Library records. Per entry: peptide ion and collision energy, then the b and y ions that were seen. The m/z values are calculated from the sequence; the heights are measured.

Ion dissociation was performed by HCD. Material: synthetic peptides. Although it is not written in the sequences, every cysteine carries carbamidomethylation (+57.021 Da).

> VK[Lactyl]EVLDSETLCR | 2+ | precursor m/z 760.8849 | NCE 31
- 175.119|999 <y1>
- 300.192|850 <b2>
- 429.234|781 <b3>
- 528.303|14 <b4>
- 756.414|28 <b6>
- 972.488|12 <b8>

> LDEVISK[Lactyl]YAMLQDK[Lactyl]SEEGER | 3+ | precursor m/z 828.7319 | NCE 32
- 175.119|981 <y1>
- 181.095|125 <y3^2+>
- 229.118|599 <b2>
- 304.162|212 <y2>
- 358.161|681 <b3>
- 361.183|348 <y3>
- 429.234|254 <b7^2+>
- 453.712|23 <y7^2+>
- 457.229|507 <b4>
- 490.226|389 <y4>
- 546.285|105 <b9^2+>
- 570.313|237 <b5>
- 575.255|208 <y9^2+>
- 619.268|224 <y5>
- 631.797|70 <y10^2+>
- 668.347|48 <b11^2+>
- 706.300|795 <y6>
- 789.890|32 <b13^2+>
- 857.461|160 <b7>
- 889.948|35 <b14^2+>
- 906.416|453 <y7>
- 914.425|9 <y14^2+>
- 933.464|45 <b15^2+>
- 957.941|78 <y15^2+>
- 1020.525|144 <b8>
- 1021.443|999 <y8>
- 1091.017|72 <b18^2+>
- 1091.562|108 <b9>
- 1128.539|38 <y18^2+>
- 1149.502|709 <y9>
- 1222.602|83 <b10>
- 1262.586|207 <y10>
- 1335.687|30 <b11>
- 1393.626|175 <y11>
- 1463.745|13 <b12>
- 1464.663|27 <y12>
- 1627.727|90 <y13>

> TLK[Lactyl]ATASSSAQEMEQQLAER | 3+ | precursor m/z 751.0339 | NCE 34
- 175.119|999 <y1>
- 215.139|390 <b2>
- 304.162|422 <y2>
- 373.208|288 <b7^2+>
- 375.199|591 <y3>
- 415.255|416 <b3>
- 486.292|215 <b4>
- 488.283|459 <y4>
- 587.340|85 <b5>
- 616.341|476 <y5>
- 658.377|191 <b6>
- 744.400|647 <y6>
- 745.409|352 <b7>
- 873.442|943 <y7>
- 919.473|128 <b9>
- 1004.483|944 <y8>
- 1133.526|839 <y9>
- 1261.584|415 <y10>
- 1332.621|105 <y11>
- 1664.754|70 <y15>

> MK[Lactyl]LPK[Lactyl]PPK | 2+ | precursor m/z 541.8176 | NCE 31
- 147.113|652 <y1>
- 244.166|121 <y2>
- 319.697|25 <y5^2+>
- 332.164|843 <b2>
- 341.218|999 <y3>
- 376.239|62 <y6^2+>
- 445.248|235 <b3>
- 468.765|18 <b7^2+>
- 638.387|493 <y5>
- 742.417|14 <b5>
- 751.471|239 <y6>
- 936.522|257 <b7>
- 951.587|107 <y7>

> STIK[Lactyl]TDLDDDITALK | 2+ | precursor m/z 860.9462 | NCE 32
- 147.113|910 <y1>
- 189.087|168 <b2>
- 260.197|220 <y2>
- 302.171|449 <b3>
- 331.234|278 <y3>
- 432.282|340 <y4>
- 545.366|282 <y5>
- 603.335|49 <b5>
- 645.309|117 <b11^2+>
- 710.364|318 <y12^2+>
- 718.362|81 <b6>
- 775.420|163 <y7>
- 817.430|114 <y14^2+>
- 890.447|387 <y8>
- 946.473|81 <b8>
- 1003.531|471 <y9>
- 1061.500|122 <b9>
- 1118.558|677 <y10>
- 1176.527|39 <b10>
- 1219.605|999 <y11>
- 1419.721|207 <y12>
- 1532.805|108 <y13>
- 1633.853|9 <y14>

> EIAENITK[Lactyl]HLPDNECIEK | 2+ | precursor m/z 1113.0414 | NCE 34
- 147.113|491 <y1>
- 243.134|776 <b2>
- 276.155|543 <y2>
- 314.171|428 <b3>
- 389.239|479 <y3>
- 670.341|542 <b6>
- 1108.563|655 <b9>
- 1221.647|999 <b10>

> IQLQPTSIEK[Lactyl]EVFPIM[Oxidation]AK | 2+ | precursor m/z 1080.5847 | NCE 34
- 147.113|79 <y1>
- 218.150|30 <y2>
- 242.150|999 <b2>
- 355.234|331 <b3>
- 365.185|135 <y3>
- 478.269|25 <y4>
- 483.293|61 <b4>
- 575.322|577 <y5>
- 722.391|237 <y6>
- 821.459|75 <y7>
- 950.502|77 <y8>
- 1150.618|87 <y9>
- 1279.660|66 <y10>
- 1479.776|50 <y12>
- 1677.877|253 <y14>

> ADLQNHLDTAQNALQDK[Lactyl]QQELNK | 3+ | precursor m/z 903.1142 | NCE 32
- 147.113|952 <y1>
- 187.071|403 <b2>
- 252.145|56 <y4^2+>
- 261.156|975 <y2>
- 340.162|68 <b6^2+>
- 374.240|204 <y3>
- 428.214|49 <b4>
- 503.282|708 <y4>
- 504.741|334 <b9^2+>
- 540.259|648 <b10^2+>
- 601.804|248 <y9^2+>
- 604.289|267 <b11^2+>
- 658.346|135 <y10^2+>
- 661.310|503 <b12^2+>
- 679.316|441 <b6>
- 696.829|870 <b13^2+>
- 750.886|28 <y12^2+>
- 759.400|433 <y6>
- 792.400|24 <b7>
- 817.400|603 <b15^2+>
- 907.427|450 <b8>
- 958.471|249 <y16^2+>
- 959.516|326 <y7>
- 1008.474|221 <b9>
- 1074.543|999 <y8>
- 1079.512|422 <b10>
- 1167.552|79 <b20^2+>
- 1202.601|746 <y9>
- 1204.594|30 <y20^2+>
- 1207.570|194 <b11>
- 1315.685|203 <y10>
- 1321.613|241 <b12>
- 1386.722|55 <y11>
- 1392.650|378 <b13>
- 1505.734|22 <b14>
- 1633.793|52 <b15>
- 1748.820|22 <b16>

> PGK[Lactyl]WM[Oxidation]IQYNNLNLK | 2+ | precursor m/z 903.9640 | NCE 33
- 147.113|266 <y1>
- 155.081|103 <b2>
- 260.197|217 <y2>
- 355.198|999 <b3>
- 374.240|364 <y3>
- 487.324|117 <y4>
- 541.277|281 <b4>
- 546.763|26 <b8^2+>
- 601.367|77 <y5>
- 660.806|124 <b10^2+>
- 688.312|285 <b5>
- 715.410|169 <y6>
- 717.348|93 <b11^2+>
- 726.869|20 <y11^2+>
- 801.396|181 <b6>
- 878.473|287 <y7>
- 929.455|254 <b7>
- 1006.532|321 <y8>
- 1092.518|97 <b8>
- 1119.616|293 <y9>
- 1206.561|54 <b9>
- 1266.651|142 <y10>
- 1320.604|61 <b10>
- 1433.688|39 <b11>
- 1452.730|107 <y11>

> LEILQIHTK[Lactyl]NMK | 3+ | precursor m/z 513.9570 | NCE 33
- 147.113|159 <y1>
- 243.134|916 <b2>
- 278.153|106 <y2>
- 356.218|85 <b3>
- 392.196|117 <y3>
- 415.713|188 <y6^2+>
- 469.302|9 <b4>
- 472.255|140 <y7^2+>
- 536.284|136 <y8^2+>
- 592.312|210 <y4>
- 592.826|623 <y9^2+>
- 597.361|25 <b5>
- 631.859|8 <b10^2+>
- 649.368|407 <y10^2+>
- 693.360|553 <y5>
- 697.379|12 <b11^2+>
- 713.890|137 <y11^2+>
- 830.419|999 <y6>
- 943.503|579 <y7>
- 1071.562|310 <y8>
- 1184.646|131 <y9>

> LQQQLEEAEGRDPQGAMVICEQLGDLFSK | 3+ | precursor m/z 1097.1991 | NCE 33
- 147.113|592 <y1>
- 234.145|458 <y2>
- 242.150|999 <b2>
- 370.208|458 <b3>
- 381.213|414 <y3>
- 494.297|396 <y4>
- 611.351|150 <b5>
- 655.326|187 <y11^2+>
- 666.346|542 <y6>
- 875.921|234 <b16^2+>
- 1036.531|373 <y9>
- 1196.562|727 <y10>
- 1309.646|601 <y11>
- 1341.136|241 <b24^2+>
- 1396.665|308 <y25^2+>
- 1397.666|628 <b12>
- 1398.650|243 <b25^2+>
- 1408.714|466 <y12>